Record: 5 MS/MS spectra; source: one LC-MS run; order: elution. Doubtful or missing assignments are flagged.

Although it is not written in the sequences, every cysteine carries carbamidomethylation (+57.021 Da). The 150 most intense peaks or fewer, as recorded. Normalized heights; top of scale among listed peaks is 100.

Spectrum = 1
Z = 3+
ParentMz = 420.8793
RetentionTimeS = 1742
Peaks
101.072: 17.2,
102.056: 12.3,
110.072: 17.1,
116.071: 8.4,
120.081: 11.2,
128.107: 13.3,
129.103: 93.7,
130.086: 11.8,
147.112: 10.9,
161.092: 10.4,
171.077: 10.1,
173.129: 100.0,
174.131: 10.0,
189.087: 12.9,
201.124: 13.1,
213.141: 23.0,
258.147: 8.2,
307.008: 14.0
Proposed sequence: TVTSEATTHWK
Conf.: toss-up, 60%
Competing matches: -
Peak labels:
imm(E): 102.056
imm(H): 110.072
y1-H2O: 129.103
y1-NH3: 130.086
y1: 147.112
a2: 173.129
a2 iso1: 174.131
b2: 201.124

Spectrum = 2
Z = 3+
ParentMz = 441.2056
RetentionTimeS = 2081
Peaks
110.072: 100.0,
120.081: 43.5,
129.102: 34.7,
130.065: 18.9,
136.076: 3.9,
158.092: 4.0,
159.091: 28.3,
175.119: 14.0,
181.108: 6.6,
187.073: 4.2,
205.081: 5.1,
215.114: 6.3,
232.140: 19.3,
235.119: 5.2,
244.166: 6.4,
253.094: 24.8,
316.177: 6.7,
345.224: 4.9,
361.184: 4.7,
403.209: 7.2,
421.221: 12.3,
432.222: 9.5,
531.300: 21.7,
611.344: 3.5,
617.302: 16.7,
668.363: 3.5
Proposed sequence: no confident match

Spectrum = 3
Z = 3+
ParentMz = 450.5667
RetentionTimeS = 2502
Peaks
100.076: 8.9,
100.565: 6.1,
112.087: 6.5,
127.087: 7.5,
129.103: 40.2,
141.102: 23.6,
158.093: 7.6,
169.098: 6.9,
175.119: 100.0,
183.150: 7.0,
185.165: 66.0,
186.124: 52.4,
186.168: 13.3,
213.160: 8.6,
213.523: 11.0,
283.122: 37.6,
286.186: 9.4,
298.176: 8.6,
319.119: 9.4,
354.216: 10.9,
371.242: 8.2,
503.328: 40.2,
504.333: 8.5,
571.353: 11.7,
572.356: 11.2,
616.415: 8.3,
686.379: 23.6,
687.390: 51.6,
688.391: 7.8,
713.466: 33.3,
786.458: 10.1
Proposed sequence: none found

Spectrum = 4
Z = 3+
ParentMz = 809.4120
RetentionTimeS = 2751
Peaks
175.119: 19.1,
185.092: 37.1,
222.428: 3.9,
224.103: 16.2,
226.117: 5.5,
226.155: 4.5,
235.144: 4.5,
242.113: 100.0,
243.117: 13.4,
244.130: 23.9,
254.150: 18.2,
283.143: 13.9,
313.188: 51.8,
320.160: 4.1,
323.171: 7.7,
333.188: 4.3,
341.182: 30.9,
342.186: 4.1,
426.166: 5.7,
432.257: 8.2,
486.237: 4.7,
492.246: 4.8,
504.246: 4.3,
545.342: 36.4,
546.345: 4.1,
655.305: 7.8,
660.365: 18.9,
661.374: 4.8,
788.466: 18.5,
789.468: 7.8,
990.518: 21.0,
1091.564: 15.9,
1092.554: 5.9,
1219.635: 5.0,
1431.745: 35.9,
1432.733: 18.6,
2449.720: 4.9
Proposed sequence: unknown

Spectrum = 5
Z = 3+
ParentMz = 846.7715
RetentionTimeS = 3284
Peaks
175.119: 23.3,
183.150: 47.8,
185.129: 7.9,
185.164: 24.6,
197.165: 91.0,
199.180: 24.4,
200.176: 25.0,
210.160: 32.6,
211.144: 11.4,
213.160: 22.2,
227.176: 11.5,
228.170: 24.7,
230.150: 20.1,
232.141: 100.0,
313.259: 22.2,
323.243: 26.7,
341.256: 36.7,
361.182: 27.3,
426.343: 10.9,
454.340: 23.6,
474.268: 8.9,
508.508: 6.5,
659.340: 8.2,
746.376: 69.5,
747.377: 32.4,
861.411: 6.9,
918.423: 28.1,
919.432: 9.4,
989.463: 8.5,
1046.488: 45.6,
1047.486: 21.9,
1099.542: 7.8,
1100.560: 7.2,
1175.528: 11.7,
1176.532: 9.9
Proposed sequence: unassigned

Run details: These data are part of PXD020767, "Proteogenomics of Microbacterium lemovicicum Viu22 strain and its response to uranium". The biological source of the sample is Microbacterium sp. LEw-1055. Conditions of this sample: strain: Viu22. The protease used was trypsin. Instrument | Q Exactive HF.